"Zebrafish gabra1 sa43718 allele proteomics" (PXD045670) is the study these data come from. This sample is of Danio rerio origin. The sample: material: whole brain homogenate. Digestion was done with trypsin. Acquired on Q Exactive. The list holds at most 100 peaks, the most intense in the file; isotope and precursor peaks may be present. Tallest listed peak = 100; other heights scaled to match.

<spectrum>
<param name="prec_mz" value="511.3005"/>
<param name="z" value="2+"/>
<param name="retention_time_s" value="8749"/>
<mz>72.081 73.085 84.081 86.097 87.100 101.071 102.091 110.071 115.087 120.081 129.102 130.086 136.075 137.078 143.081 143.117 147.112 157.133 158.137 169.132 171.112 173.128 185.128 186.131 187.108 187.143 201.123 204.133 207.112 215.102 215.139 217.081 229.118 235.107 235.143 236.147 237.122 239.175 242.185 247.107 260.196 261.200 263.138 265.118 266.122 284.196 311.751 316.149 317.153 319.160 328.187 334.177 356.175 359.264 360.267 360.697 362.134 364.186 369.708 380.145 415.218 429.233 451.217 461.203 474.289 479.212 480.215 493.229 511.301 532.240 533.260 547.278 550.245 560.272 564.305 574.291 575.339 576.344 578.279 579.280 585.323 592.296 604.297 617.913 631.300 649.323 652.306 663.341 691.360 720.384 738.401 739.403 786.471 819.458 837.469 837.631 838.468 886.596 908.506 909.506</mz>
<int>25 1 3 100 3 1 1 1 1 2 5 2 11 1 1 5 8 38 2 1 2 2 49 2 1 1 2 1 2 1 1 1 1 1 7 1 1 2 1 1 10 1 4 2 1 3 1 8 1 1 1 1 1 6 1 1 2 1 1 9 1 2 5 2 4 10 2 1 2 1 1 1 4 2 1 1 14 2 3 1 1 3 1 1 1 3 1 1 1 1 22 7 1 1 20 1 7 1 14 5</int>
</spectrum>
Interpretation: IAVYTDVLK
Reliability: secure
Mods: none
Chemical formula: C48H80N10O14
Calculated mass: 1020.5855 Da
Backbone bonds with an ion: 8 of 8
From protein: Large ribosomal subunit protein uL13 (rpl13a, Q1LYB7)
Location: 191-199
Protein's organism: Danio rerio
Measured neutral mass: 1020.586 Da
Residues whose order the peaks leave open: none
Peak annotations:
  86.097 imm L/I
  185.128 b2
  157.133 a2
  72.081 imm V
  738.401 y6
  837.469 y7
  575.339 y5
  908.506 y8
  136.075 imm Y
  479.212 int(VYTD)
  260.196 y2
  380.145 int(YTD)
  147.112 y1
  316.149 int(TDV)
  235.143 int(VY-CO)
  739.403 y6 M+1
  838.468 y7 M+1
  359.264 y3
  143.117 int(AV-CO)
  129.102 y1-H2O
  909.506 y8 M+1
  474.289 y4
  263.138 int(VY)
  87.100 imm L/I M+1
  84.081 imm K-NH3
  284.196 b3
  576.344 y5 M+1
  130.086 y1-NH3
  158.137 a2 M+1
  362.134 int(YTD-H2O)
  186.131 b2 M+1
  480.215 int(VYTD) M+1
  429.233 int(TDVL)
  171.112 int(AV)
  511.301 precursor++
  265.118 int(YT)
  720.384 y6-H2O
  217.081 int(TD)
  364.186 int(VYT)
  215.102 int(DV)
  242.185 y2-H2O
  261.200 y2 M+1
  334.177 int(AVY)
  360.267 y3 M+1
  819.458 y7-H2O
  187.108 int(DV-CO)
  73.085 imm V M+1
  137.078 imm Y M+1
  317.153 int(TDV) M+1
  360.697 y6-H2O++
  328.187 int(DVL)
  369.708 y6++
  237.122 int(YT-CO)
  266.122 int(YT) M+1
  236.147 int(VY-CO) M+1
  247.107 int(YT-H2O)